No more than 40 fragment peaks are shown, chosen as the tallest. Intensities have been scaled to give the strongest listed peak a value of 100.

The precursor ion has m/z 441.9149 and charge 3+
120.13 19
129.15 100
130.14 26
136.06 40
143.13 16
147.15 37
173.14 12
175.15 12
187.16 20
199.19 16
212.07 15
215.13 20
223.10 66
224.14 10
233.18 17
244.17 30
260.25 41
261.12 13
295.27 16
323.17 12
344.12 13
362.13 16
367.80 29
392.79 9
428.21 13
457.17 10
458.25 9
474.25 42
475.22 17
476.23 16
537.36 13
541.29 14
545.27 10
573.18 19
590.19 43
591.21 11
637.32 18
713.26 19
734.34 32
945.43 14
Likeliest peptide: SYKPNPYTILK - confident
Modifications: none
Molecular formula: C63H98N14O17
Monoisotopic mass: 1322.7234 Da
Intensity explained: 52%
Cleavages seen: 8 of 10
Protein: LD46502p (qkr58E-3, Q95TJ8)
Protein positions: 307-317
Neutral mass: 1322.723 Da
Peaks accounted for: y1 +K = 147.15 | y2 +L = 260.25 | y3^2 +I = 187.16 | y4 +T = 474.25 | y5 +Y = 637.32 | y6 +P = 734.34 | y6^2 = 367.80 | y8 +PN = 945.43 | y9^2 +K = 537.36 | b5 = 590.19 | b6^2 +P = 344.12 | b3-NH3 = 362.13 | b5-NH3 = 573.18 | a2 = 223.10 | imm(Y) = 136.06 | y4 M+1 = 475.22 | b5 M+1 = 591.21

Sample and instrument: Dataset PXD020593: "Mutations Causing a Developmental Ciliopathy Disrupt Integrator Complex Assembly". Organisms in this study: Drosophila melanogaster and Homo sapiens. Protein digestion was performed with trypsin. Run on Orbitrap Fusion. The fragment scans are low resolution (about ±0.5 m/z).